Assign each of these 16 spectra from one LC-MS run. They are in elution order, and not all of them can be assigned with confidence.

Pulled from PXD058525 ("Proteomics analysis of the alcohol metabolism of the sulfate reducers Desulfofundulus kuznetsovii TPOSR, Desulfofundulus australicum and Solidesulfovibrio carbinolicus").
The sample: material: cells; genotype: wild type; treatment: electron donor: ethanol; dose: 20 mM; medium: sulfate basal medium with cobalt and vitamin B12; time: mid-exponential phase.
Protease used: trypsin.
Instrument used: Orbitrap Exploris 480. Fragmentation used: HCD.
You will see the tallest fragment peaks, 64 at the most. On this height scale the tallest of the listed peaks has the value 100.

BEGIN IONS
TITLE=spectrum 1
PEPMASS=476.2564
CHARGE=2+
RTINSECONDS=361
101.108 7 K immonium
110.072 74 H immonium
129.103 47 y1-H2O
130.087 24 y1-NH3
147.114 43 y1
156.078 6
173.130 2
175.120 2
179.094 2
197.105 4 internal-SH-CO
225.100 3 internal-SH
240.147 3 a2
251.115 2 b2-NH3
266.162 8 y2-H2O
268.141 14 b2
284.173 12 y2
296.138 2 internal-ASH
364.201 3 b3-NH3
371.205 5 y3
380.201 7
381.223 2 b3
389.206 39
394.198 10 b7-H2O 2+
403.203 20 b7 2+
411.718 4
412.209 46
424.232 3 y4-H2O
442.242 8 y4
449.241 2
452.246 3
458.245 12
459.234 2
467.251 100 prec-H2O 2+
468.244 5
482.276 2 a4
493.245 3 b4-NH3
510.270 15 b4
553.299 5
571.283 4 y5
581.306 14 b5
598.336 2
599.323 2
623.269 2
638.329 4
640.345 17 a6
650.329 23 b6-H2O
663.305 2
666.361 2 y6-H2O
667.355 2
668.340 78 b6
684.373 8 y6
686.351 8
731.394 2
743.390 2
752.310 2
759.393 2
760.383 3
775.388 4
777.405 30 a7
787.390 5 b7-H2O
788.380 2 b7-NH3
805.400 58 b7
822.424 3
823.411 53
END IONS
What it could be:
#1 [Gln->pyro-Glu]-QRLEASHK: very high, 99%
Modifications: cyclisation to pyroglutamate on the N-terminus; Formula: C40H66N14O13; Monoisotopic mass: 950.4934 Da; Precursor error: +5.1 ppm; Stretches of unproven order: Q1-R2

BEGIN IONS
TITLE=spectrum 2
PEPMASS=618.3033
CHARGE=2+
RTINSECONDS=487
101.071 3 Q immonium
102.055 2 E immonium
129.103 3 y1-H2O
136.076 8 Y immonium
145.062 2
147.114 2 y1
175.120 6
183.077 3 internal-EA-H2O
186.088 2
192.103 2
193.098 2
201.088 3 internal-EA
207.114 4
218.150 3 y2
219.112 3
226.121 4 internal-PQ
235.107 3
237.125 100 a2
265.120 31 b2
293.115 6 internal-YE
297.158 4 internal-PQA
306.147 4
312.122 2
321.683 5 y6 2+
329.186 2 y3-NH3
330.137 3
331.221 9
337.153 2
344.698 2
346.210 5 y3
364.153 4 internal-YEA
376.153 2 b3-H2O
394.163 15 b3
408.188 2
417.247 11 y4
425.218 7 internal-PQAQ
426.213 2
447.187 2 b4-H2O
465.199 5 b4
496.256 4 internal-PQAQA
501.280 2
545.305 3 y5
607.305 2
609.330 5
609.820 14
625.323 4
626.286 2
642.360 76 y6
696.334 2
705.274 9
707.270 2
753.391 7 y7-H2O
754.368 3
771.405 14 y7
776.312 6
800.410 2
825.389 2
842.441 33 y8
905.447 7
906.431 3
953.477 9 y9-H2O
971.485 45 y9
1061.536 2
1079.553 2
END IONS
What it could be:
#1 TYEAEPQAQAK: very high, 99%
Modifications: none; Formula: C53H82N14O20; Monoisotopic mass: 1234.5830 Da; Precursor error: +7.3 ppm; Stretches of unproven order: T1-Y2

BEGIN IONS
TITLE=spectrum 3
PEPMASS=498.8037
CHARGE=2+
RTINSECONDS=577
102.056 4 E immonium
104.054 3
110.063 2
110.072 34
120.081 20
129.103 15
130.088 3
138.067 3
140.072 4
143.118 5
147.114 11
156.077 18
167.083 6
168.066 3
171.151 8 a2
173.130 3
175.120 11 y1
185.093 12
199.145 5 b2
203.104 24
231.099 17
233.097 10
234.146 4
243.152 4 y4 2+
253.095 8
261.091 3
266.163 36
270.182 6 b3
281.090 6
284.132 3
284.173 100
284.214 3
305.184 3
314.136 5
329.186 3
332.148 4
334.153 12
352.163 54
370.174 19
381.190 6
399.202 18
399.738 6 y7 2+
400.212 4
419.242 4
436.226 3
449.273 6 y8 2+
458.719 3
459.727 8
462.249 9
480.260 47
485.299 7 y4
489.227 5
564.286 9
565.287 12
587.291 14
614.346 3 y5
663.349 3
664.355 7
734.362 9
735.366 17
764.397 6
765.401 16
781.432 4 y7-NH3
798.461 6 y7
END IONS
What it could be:
#1 VVALEPGRR: high, 90%
Modifications: none; Formula: C43H77N15O12; Monoisotopic mass: 995.5876 Da; Precursor error: +5.2 ppm; Stretches of unproven order: P6-R8
Likely also present: TETVGAMASK (2+), giving y1 at 147.114, b2 at 231.099, y2 at 234.146, y3 at 305.184, b3 at 332.148, y4 at 436.226, y6 at 564.286, y7 at 663.349, y8 at 764.397

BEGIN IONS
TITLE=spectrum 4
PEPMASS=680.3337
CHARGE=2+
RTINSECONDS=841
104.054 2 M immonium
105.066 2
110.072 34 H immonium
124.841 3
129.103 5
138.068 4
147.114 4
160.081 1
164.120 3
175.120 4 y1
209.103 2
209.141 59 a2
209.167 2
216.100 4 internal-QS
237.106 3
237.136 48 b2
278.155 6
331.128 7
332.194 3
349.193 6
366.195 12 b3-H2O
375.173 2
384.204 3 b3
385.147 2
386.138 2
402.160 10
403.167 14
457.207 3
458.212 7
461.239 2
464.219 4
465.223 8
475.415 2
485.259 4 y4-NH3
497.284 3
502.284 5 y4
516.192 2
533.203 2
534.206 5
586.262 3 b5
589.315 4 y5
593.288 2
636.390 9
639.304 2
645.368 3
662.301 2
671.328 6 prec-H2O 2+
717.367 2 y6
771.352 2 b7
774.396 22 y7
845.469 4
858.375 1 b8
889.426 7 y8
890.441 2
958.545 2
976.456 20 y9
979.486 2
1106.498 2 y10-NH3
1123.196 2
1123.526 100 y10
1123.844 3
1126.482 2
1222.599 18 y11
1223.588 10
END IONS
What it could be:
#1 HVFSDGQSPVMR: very high, 99%
Modifications: none; Formula: C58H90N18O18S; Monoisotopic mass: 1358.6401 Da; Precursor error: +9.4 ppm; Stretches of unproven order: P9-M11

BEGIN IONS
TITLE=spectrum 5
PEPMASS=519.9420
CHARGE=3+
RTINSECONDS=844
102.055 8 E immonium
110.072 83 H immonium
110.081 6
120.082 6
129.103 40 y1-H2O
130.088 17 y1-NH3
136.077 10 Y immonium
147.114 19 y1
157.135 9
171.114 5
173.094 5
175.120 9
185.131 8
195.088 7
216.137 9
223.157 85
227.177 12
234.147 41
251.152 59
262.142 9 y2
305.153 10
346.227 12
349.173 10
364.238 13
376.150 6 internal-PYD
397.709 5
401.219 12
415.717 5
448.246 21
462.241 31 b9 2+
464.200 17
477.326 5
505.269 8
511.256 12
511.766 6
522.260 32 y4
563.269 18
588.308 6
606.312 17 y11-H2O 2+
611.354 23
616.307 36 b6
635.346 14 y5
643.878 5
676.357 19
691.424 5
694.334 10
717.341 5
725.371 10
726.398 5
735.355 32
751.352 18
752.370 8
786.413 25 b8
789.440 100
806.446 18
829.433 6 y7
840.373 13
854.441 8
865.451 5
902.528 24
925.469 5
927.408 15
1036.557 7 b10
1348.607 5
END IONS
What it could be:
#1 RTATGEIGHLPYDK: very high, 99%
Modifications: none; Formula: C68H108N20O22; Monoisotopic mass: 1556.7947 Da; Precursor error: +6.1 ppm; Stretches of unproven order: R1-E6, P11-Y12
Likely also present: HILIVDDSK (2+), giving y2 at 234.147, b2 at 251.152, y3 at 349.173, b3 at 364.238, y4 at 464.200, y5 at 563.269, y6 at 676.357, b6 at 691.424, y7 at 789.440, b7 at 806.446, y8 at 902.528

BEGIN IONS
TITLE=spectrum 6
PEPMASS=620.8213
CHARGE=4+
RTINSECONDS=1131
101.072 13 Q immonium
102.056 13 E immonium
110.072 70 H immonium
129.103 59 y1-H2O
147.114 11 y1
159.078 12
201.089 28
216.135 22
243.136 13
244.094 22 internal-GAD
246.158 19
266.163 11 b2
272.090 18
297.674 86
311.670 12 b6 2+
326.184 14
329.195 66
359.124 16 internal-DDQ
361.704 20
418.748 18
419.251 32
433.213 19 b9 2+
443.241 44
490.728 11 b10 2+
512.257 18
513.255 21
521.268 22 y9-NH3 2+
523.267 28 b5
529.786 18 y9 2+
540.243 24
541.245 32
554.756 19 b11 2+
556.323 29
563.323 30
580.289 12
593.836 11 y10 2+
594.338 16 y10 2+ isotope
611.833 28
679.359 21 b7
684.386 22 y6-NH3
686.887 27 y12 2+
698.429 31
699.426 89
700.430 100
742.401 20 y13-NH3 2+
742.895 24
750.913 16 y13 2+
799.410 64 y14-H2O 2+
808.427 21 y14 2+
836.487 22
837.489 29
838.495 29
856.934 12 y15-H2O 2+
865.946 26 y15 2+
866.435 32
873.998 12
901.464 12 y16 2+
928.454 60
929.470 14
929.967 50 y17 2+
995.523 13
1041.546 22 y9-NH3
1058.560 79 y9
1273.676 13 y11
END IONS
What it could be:
#1 HKGEAVGADDQVSKPEMLQLAEK: very high, 99%
Modifications: none; Formula: C105H174N30O37S; Monoisotopic mass: 2479.2377 Da; Precursor error: +7.4 ppm; Stretches of unproven order: H1-K2, G3-A5, P15-E22
Likely also present: EALEDQLNPGR (2+), giving b2 at 201.089, y3 at 329.195, y4 at 443.241, y5 at 556.323, y8 at 928.454

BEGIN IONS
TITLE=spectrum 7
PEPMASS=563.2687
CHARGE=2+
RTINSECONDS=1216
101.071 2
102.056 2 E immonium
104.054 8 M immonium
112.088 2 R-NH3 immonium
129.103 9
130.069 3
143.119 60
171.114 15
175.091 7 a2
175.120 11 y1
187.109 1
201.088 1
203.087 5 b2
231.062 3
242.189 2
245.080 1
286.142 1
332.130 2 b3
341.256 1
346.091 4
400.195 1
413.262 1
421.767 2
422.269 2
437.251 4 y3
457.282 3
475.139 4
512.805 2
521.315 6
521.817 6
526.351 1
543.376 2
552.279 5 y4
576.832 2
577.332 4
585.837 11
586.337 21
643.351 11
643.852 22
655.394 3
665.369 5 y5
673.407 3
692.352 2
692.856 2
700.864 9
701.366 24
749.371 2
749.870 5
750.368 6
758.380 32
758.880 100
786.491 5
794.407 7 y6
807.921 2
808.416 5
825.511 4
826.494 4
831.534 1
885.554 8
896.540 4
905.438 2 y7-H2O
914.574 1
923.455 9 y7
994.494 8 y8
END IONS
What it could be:
#1 MAEEIDYVR: high, 90%
Modifications: none; Formula: C48H76N12O17S; Monoisotopic mass: 1124.5172 Da; Precursor error: +5.0 ppm; Stretches of unproven order: Y7-V8
Likely also present: LKVLVQGLTR (2+), giving b2 at 242.189, b3 at 341.256, y6 at 673.407, y7 at 786.491, y8 at 885.554

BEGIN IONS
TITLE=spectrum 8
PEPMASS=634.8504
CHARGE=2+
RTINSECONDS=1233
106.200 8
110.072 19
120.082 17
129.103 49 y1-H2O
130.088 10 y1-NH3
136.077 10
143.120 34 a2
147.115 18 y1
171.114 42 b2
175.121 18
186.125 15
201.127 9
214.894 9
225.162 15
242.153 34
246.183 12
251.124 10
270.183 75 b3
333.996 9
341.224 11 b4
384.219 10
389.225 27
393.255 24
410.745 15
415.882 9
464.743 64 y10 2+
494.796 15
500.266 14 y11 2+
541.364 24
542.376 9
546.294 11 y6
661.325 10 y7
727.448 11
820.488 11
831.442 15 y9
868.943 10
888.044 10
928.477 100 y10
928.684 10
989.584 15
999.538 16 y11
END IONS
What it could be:
#1 GIVAPGLDGAAAEK: high, 90%
Modifications: none; Formula: C55H93N15O19; Monoisotopic mass: 1267.6772 Da; Precursor error: +7.1 ppm; Stretches of unproven order: G1-I2, G6-L7, G9-E13

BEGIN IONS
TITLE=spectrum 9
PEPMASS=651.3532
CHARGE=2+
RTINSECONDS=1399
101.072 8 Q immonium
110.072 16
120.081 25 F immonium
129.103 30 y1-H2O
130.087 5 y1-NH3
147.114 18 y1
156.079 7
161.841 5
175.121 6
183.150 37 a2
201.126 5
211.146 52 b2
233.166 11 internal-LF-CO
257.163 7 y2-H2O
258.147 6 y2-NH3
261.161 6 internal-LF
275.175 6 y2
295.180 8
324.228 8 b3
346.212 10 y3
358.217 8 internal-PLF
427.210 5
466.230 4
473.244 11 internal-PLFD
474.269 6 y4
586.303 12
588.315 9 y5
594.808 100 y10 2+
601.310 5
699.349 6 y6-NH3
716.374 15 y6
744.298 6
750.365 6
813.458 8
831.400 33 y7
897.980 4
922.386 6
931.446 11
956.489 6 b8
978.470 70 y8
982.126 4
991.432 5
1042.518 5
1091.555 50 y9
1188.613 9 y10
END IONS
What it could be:
#1 LPLFDQNQAQK: very high, 99%
Modifications: none; Formula: C58H92N16O18; Monoisotopic mass: 1300.6776 Da; Precursor error: +11.0 ppm; Stretches of unproven order: none

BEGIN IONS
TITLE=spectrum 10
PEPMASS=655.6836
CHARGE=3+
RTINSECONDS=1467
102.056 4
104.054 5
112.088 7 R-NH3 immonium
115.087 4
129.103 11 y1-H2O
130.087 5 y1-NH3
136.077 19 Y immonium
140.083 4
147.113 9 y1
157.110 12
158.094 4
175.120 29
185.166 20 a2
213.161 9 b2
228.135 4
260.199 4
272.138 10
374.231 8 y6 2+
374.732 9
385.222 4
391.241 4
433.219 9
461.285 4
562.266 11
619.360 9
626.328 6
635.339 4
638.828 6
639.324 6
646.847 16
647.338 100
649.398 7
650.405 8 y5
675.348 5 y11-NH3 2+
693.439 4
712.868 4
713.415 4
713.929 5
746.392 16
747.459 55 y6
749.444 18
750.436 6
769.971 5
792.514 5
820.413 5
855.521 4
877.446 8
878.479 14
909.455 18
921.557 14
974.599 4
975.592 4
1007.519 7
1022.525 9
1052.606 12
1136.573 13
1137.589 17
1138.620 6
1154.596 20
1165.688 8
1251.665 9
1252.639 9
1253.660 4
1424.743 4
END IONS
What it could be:
#1 VLNSQGNDYNIPAYLRK: high, 90%
Modifications: none; Formula: C87H137N25O27; Monoisotopic mass: 1964.0116 Da; Precursor error: +8.8 ppm; Stretches of unproven order: V1-L2, N3-I11, A13-R16
Likely also present: RFEELAYLNR (2+), giving y1 at 175.120, b3 at 433.219, b4 at 562.266, b6 at 746.392, y7 at 878.479, b7 at 909.455, y8 at 1007.519, b9 at 1136.573, y9 at 1154.596

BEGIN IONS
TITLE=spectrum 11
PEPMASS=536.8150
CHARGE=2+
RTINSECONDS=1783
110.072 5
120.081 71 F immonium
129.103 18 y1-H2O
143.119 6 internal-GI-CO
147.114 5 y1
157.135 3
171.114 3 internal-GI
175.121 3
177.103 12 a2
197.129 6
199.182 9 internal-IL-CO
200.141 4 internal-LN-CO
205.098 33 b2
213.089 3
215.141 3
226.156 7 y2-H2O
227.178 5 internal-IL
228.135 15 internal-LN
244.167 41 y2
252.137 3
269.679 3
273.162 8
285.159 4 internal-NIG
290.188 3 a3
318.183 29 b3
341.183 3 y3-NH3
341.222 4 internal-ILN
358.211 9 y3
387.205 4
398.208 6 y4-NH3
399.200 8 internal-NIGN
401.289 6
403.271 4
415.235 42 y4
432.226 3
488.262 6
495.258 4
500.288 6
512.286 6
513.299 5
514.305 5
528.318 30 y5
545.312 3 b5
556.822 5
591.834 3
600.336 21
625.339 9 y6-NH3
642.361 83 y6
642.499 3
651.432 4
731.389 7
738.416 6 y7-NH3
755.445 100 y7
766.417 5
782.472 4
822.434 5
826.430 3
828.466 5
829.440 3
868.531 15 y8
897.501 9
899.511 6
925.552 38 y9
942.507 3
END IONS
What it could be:
#1 FGILNIGNPK: very high, 99%
Modifications: none; Formula: C50H81N13O13; Monoisotopic mass: 1071.6077 Da; Precursor error: +7.2 ppm; Stretches of unproven order: none

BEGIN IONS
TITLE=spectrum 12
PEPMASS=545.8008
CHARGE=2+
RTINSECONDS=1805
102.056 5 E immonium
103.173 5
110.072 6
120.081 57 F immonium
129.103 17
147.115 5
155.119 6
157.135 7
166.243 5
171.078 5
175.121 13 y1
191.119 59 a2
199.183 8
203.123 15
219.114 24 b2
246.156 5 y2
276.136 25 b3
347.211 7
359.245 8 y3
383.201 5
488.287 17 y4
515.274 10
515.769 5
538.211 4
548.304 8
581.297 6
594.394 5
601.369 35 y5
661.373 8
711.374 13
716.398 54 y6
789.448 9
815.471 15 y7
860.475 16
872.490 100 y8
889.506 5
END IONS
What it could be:
#1 AFGVDIELAR: very high, 99%
Modifications: none; Formula: C49H79N13O15; Monoisotopic mass: 1089.5819 Da; Precursor error: +4.8 ppm; Stretches of unproven order: A1-F2

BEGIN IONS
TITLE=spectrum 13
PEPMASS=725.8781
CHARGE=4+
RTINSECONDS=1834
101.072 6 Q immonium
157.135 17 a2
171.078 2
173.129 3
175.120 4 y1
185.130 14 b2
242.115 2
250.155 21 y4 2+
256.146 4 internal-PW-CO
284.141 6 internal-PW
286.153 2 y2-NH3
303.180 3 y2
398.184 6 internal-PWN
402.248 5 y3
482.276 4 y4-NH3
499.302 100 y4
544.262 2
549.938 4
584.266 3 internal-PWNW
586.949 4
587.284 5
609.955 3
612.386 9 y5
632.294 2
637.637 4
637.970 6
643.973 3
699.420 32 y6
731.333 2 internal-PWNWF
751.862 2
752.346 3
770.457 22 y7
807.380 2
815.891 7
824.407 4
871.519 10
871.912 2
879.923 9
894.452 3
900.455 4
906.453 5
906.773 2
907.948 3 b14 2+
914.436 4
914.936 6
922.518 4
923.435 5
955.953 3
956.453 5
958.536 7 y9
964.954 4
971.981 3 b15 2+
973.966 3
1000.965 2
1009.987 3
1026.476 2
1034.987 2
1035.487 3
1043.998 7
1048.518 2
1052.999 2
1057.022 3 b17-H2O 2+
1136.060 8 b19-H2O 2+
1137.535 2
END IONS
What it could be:
#1 LAPWNWFKKEQEEQQSTASLPVQR: high, 90%
Modifications: none; Formula: C131H198N36O39; Monoisotopic mass: 2899.4617 Da; Precursor error: +7.4 ppm; Stretches of unproven order: L1-A2, P3-Q14, S16-T17

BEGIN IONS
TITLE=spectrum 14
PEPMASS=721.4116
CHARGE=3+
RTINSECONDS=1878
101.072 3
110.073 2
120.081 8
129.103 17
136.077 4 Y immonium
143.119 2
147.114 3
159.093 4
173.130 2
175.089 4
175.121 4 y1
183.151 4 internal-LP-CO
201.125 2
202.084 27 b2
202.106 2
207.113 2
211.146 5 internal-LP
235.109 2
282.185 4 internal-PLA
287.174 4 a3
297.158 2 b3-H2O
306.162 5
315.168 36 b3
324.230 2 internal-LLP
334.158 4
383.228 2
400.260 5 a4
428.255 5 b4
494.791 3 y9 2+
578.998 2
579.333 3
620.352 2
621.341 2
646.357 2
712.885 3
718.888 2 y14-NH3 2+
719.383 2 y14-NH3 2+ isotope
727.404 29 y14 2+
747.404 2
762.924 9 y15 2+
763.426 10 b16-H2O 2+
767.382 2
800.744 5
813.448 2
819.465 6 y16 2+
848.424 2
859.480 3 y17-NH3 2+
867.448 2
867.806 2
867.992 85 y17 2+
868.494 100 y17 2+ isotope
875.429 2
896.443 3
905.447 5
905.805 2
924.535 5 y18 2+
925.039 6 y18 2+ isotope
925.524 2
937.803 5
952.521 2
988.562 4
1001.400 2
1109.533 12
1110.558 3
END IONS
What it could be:
#1 SNLLPLAPVGPDAAARPYLAR: high, 90%
Modifications: none; Formula: C98H160N28O27; Monoisotopic mass: 2161.2008 Da; Precursor error: +5.6 ppm; Stretches of unproven order: S1-N2, P8-D12, A13-A20

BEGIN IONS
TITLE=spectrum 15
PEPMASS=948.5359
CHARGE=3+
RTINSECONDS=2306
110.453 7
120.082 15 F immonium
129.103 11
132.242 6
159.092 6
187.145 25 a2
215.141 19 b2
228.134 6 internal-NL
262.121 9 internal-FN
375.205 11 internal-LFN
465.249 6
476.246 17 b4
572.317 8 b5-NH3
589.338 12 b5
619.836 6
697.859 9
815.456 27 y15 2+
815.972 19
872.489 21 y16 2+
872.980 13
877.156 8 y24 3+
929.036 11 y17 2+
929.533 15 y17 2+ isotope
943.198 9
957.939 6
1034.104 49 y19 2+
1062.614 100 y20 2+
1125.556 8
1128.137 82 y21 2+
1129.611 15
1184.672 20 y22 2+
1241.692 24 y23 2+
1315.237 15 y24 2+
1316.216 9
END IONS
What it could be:
#1 TLFNLMGPLLNPARPTHQILGVPTSR: high, 90%
Modifications: none; Formula: C128H211N37O34S; Monoisotopic mass: 2842.5640 Da; Precursor error: +7.7 ppm; Stretches of unproven order: T1-L2, P8-L9, P12-R26

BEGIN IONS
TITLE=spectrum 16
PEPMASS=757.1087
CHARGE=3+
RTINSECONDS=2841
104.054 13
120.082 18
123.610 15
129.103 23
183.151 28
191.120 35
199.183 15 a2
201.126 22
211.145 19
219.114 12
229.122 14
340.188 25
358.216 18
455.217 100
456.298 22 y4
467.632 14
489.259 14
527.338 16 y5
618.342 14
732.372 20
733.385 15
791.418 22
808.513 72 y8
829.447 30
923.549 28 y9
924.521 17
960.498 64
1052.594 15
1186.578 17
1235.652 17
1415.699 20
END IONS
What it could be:
#1 LLPPVDAALGSLAQDPALAALPR: low, 60%